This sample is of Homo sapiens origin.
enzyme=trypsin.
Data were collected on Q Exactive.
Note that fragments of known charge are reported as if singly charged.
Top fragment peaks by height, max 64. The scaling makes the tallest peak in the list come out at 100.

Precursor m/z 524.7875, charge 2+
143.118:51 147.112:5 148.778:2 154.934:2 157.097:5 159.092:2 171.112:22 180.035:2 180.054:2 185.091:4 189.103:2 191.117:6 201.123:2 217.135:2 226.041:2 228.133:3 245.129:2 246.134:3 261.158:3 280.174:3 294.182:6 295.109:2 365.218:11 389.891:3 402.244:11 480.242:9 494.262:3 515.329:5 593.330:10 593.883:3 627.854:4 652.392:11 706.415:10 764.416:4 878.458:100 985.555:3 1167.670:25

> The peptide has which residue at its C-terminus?
K (lysine).

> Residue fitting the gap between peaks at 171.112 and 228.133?
The gap is 57.021, which matches glycine (G), residue mass 57.021.

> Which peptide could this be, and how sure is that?
AVGDLLDAFK
Reliability: 99%

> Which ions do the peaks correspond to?
143.12  a_2+
147.11  y_1+
157.10  internal-VG
171.11  b_2+
228.13  b_3+
294.18  y_2+
365.22  y_3+
480.24  y_4+
593.33  y_5+
706.42  y_6+
878.46  y_8+

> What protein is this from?
Eukaryotic translation initiation factor 4 gamma 1 (EIF4G1, Q04637), residues 526 to 535.

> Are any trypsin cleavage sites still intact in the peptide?
None present.